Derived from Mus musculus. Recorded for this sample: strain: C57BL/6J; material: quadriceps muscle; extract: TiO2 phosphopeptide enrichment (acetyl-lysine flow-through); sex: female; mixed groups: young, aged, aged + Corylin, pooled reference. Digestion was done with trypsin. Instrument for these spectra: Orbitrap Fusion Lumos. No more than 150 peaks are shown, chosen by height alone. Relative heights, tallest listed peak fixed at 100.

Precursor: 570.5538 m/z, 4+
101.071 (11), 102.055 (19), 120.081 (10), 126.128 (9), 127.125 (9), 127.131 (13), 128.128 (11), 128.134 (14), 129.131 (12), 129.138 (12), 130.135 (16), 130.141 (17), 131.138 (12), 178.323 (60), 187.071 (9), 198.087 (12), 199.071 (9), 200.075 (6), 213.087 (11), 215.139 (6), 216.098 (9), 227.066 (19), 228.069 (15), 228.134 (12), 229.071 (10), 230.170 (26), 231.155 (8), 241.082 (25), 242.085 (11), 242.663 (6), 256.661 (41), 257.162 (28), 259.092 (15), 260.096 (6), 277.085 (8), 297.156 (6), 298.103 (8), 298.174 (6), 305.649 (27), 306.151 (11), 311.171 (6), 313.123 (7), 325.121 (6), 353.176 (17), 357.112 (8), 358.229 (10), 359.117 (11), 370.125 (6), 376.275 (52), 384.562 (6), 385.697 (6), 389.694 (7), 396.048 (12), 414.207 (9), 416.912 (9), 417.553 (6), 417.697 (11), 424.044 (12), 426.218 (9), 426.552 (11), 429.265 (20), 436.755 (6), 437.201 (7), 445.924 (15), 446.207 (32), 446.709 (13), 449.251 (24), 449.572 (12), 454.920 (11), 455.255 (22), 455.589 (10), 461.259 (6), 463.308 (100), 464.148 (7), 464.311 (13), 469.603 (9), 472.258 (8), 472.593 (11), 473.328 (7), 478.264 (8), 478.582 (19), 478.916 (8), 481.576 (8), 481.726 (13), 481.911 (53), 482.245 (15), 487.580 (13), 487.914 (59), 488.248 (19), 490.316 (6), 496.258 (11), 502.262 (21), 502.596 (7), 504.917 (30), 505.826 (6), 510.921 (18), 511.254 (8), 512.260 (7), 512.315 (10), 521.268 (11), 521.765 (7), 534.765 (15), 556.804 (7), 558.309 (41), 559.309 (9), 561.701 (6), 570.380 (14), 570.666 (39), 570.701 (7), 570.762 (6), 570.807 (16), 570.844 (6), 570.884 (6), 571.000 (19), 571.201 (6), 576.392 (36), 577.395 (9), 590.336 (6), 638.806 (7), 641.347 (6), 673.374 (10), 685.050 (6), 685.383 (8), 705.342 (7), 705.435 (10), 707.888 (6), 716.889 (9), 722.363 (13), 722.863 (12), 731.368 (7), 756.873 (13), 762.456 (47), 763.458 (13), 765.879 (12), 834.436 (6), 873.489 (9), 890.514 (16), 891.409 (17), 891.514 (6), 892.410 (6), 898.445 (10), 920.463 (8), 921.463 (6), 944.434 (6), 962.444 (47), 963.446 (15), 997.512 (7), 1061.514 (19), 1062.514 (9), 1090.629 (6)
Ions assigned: 101.071 immonium Q, 102.055 immonium E, 126.128 reporter ion, 127.125 reporter ion, 127.131 reporter ion, 128.128 reporter ion, 128.134 reporter ion, 129.131 reporter ion, 129.138 reporter ion, 130.135 reporter ion, 130.141 reporter ion, 131.138 reporter ion, 228.134 GAV internal, 230.170 tag ion, 358.229 b1, 376.275 y1, 429.265 b2, 436.755 y6-H2O^2+, 463.308 y2, 464.311 y2 13C, 558.309 b3, 559.309 b3 13C, 576.392 y3, 577.395 y3 13C, 641.347 b4-CH4SO, 705.342 b4, 705.435 y4, 762.456 y5, 763.458 y5 13C, 873.489 y6-NH3, 890.514 y6, 891.409 b6, 891.514 y6 13C, 892.410 b6 13C, 898.445 b7-CH4SO, 944.434 b7-H2O, 962.444 b7, 963.446 b7 13C, 997.512 b8-CH4SO, 1061.514 b8, 1062.514 b8 13C, 1090.629 y8
Peptide: (+229.16)-QAEM(+15.99)EGAVQSIQGELSK(+229.16), probability 0.99
Mods: a TMT 6/10/11-plex tag on the N-terminus, oxidation on M4 and a TMT 6/10/11-plex tag on K17
Molecular formula: C90[13C]8H165N23[15N]2O34S
Calculated mass: 2278.1881 Da
Precursor mass error: -0.9 ppm
Explained intensity: 35%
Backbone bonds with an ion: 14 of 16
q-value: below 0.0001
Source protein: Caveolae-associated protein 1 (Cavin1, O54724)
Species: Mus musculus